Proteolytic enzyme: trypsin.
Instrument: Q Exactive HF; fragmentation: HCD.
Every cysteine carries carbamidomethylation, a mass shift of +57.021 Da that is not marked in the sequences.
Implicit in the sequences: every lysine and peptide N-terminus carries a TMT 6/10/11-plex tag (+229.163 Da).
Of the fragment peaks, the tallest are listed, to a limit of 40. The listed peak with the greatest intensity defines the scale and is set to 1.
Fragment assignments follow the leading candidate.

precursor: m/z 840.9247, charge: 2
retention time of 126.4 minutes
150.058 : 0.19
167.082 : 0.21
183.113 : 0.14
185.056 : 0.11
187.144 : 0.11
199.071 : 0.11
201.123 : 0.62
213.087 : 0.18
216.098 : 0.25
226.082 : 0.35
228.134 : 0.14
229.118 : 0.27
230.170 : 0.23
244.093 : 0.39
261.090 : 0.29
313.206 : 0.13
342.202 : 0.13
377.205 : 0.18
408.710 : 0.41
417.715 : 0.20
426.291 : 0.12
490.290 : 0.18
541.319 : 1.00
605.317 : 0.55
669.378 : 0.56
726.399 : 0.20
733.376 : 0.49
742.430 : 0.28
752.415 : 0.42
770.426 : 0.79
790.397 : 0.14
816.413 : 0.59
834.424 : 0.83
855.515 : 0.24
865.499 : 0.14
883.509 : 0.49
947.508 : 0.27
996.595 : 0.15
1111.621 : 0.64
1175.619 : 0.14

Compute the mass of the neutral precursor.
Computed: 1679.835 Da. Method: (m/z − 1.00728) × 2.

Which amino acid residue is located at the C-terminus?
Methionine, M.

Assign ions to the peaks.
150.058 y1 +M | 377.205 b1 +M(ox) | 490.290 b2 +L | 605.317 b3 +D | 733.376 b4 +Q | 834.424 b5 +T | 947.508 b6 +L | 1175.619 b8 +LD | 261.090 y2-H2O | 426.291 b2-CH4SO | 541.319 b3-CH4SO | 669.378 b4-CH4SO | 770.426 b5-CH4SO | 816.413 b5-H2O | 883.509 b6-CH4SO | 996.595 b7-CH4SO | 1111.621 b8-CH4SO | 342.202 internal LLD | 230.170 tag ion

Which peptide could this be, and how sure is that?
M(ox)LDQTLLDLNEM
Estimated confidence: very strong